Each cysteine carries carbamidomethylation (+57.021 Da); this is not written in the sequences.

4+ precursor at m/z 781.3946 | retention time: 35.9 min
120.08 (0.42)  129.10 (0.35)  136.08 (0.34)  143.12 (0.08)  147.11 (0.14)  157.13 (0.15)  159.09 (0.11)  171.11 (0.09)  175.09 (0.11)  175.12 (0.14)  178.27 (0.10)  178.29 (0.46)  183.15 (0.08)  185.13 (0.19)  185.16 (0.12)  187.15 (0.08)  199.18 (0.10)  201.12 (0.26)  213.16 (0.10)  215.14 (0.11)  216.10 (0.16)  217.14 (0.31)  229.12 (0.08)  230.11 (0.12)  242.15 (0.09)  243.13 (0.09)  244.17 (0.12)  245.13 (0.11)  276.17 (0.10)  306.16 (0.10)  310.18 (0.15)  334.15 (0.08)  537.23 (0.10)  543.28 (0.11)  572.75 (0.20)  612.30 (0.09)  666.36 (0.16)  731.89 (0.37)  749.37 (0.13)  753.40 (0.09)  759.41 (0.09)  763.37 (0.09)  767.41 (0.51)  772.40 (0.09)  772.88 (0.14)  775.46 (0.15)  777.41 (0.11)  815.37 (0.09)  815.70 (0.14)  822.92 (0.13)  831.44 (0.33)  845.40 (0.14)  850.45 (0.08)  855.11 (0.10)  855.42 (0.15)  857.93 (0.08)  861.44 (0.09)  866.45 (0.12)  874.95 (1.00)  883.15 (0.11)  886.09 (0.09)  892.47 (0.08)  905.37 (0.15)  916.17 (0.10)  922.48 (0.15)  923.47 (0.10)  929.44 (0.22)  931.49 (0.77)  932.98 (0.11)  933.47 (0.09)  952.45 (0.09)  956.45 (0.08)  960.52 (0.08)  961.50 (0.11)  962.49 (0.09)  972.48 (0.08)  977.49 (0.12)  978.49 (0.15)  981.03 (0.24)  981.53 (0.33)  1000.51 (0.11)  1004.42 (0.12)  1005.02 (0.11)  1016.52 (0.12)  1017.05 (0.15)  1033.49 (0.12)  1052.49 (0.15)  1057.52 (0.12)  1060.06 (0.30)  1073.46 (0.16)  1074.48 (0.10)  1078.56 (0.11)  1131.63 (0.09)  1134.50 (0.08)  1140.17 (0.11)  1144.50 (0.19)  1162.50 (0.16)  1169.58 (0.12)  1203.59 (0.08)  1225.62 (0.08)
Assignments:
y1 147.11
y2 310.18
y11 2+ 666.36
y12 2+ 731.89
y13 2+ 767.41
y14 2+ 831.44
y15 2+ 874.95
y16 2+ 931.49
y17 2+ 981.03
y19 2+ 1060.06
b2 185.13
b5 543.28
b8 905.37
b9 1004.42
b11 1162.50
y1-H2O 129.10
y14-NH3 2+ 822.92
y16-H2O 2+ 922.48
b6-H2O 612.30
b10-H2O 1073.46
b11-H2O 1144.50
a2 157.13
Y immonium 136.08
y17 2+ M+1 981.53
Proposed sequence: ALTQESCDVSAVLSQAMEALQDRPVLYK (confident)
PTMs: only the fixed ones; From protein: Conserved oligomeric Golgi complex subunit 6 (Cog6, Q8R3I3); Location: 236-263; Observed mass: 3121.549 Da; Stretches of unproven order: A1-L2, T3-E5, S6-D8, S10-A11, E18-L26

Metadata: Species sampled: Mus musculus. Recorded for this sample: material: chromatoid body from testis; genotype: Smg6 germ-cell conditional knockout (Ngn3-Cre); extract: DDX4 immunoprecipitation (chromatoid body isolation). The proteins were cleaved with trypsin. For these measurements the instrument was LTQ Orbitrap Elite and fragmentation was done by HCD.